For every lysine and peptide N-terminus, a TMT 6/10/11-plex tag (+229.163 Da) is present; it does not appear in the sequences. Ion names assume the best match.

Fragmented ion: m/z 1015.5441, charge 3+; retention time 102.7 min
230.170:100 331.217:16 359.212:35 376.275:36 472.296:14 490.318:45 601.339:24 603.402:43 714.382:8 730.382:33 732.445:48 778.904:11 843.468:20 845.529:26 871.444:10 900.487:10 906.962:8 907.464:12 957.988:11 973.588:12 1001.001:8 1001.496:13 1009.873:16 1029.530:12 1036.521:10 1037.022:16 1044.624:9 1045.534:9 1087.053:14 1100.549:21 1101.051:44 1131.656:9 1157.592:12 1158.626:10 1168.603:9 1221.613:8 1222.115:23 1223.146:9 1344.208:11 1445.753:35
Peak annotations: 230.170 tag ion, 331.217 a1, 359.212 b1, 376.275 y1, 472.296 b2, 490.318 y2, 601.339 b3, 603.402 y3, 714.382 b10++, 730.382 b4, 732.445 y4, 778.904 b11++, 843.468 b5, 845.529 y5, 871.444 b14++, 900.487 b6, 906.962 b15++, 907.464 b15++ isotope, 973.588 y6, 1001.001 b17++, 1001.496 b17++ isotope, 1009.873 prec-NH3+++, 1029.530 b7, 1036.521 b18++, 1037.022 b18++ isotope, 1044.624 y7, 1100.549 b19++, 1101.051 b19++ isotope, 1131.656 y8, 1168.603 b8-NH3, 1221.613 b21++, 1222.115 b21++ isotope
Leading candidate: ELEELGERLEEAGGATSAQIELNK
Probability: 0.99
Chemical formula: C124[13C]8H220N32[15N]2O47 | Precursor mass error: +0.8 ppm | Explained intensity: 87% | Residues the ladder does not order: R8-E10, A12-G14

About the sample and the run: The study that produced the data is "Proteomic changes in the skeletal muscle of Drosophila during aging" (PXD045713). The analysed material came from Drosophila melanogaster. Recorded for this sample: run type: fraction series; strain: w1118; material: thorax (skeletal muscle), male; mixed conditions: age 1 week and 8 weeks; fraction: 6. The protease used was trypsin. Instrument: Orbitrap Fusion, HCD.